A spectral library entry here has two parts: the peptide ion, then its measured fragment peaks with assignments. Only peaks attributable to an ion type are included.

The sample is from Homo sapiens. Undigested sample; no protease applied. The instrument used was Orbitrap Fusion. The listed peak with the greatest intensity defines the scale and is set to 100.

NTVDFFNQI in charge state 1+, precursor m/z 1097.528
moz: 188.103 rel: 39 label: a2
moz: 216.098 rel: 100 label: b2
moz: 242.150 rel: 39 label: y2-H2O
moz: 315.167 rel: 41 label: b3
moz: 362.171 rel: 37 label: internal-VDF
moz: 390.177 rel: 38 label: internal-FNQ
moz: 410.172 rel: 40 label: internal-DFF
moz: 412.183 rel: 50 label: b4-H2O
moz: 413.167 rel: 50 label: b4-NH3
moz: 430.194 rel: 94 label: b4
moz: 524.214 rel: 22 label: internal-DFFN
moz: 559.251 rel: 42 label: b5-H2O
moz: 577.262 rel: 41 label: b5
moz: 706.320 rel: 17 label: b6-H2O
Probability correct: 98%

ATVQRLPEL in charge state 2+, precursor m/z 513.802
moz: 132.102 rel: 14 label: y1
moz: 145.098 rel: 23 label: a2
moz: 155.082 rel: 12 label: b2-H2O
moz: 173.092 rel: 31 label: b2
moz: 199.108 rel: 13 label: internal-PE-CO
moz: 227.103 rel: 21 label: internal-PE
moz: 228.135 rel: 8 label: internal-VQ
moz: 243.134 rel: 10 label: y2-H2O
moz: 254.150 rel: 9 label: b3-H2O
moz: 358.198 rel: 25 label: y3
moz: 384.236 rel: 11 label: internal-VQR
moz: 497.320 rel: 12 label: internal-VQRL
moz: 556.321 rel: 44 label: b5
moz: 627.384 rel: 30 label: y5
moz: 641.412 rel: 22 label: a6
moz: 669.406 rel: 28 label: b6
moz: 737.434 rel: 19 label: y6-H2O
moz: 738.415 rel: 15 label: y6-NH3
moz: 755.442 rel: 100 label: y6
moz: 854.512 rel: 100 label: y7
moz: 867.506 rel: 16 label: a8
moz: 895.502 rel: 19 label: b8
moz: 955.561 rel: 7 label: y8
Probability correct: 99%